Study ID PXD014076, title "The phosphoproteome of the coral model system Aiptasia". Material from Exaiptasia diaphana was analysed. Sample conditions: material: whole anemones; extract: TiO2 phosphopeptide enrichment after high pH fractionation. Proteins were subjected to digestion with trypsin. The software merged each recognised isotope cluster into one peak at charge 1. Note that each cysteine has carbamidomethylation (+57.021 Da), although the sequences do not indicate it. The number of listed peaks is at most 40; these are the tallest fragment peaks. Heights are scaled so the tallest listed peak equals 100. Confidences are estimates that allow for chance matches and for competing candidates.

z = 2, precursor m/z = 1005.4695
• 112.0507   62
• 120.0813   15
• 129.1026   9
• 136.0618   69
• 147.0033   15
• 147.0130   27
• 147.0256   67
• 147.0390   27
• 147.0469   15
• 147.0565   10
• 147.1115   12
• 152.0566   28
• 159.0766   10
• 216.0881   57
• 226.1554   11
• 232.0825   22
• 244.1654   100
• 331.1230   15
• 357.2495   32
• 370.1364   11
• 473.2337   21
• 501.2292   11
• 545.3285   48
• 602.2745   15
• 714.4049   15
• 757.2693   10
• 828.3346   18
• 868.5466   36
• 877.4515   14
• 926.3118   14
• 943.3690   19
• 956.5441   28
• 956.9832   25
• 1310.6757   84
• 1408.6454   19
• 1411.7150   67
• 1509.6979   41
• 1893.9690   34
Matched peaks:
147.1115 → y1 +K
244.1654 → y2 +P
357.2495 → y3 +L
714.4049 → y6 +DEI
956.5441 → y8 +EL
1408.6454 → y12
1509.6979 → y13 +T
159.0766 → b2 +SA
331.1230 → b4 +GD
501.2292 → b6 +GL
602.2745 → b7 +T
129.1026 → y1-H2O
226.1554 → y2-H2O
1310.6757 → y12-H3PO4
1411.7150 → y13-H3PO4
877.4515 → y17-H3PO4^2
370.1364 → b5-H2O
473.2337 → a6
Best hit: SAGDGLTGS[+79.9663]EVELDEILPK (99%)
PTMs: phosphorylation on S9 | Intensity explained: 45% | Organism: Exaiptasia diaphana | Precursor neutral mass: 2008.924 Da | Stretches of unproven order: S1-A2, G3-D4, G5-L6, G8-V11, E12-L13, D14-I16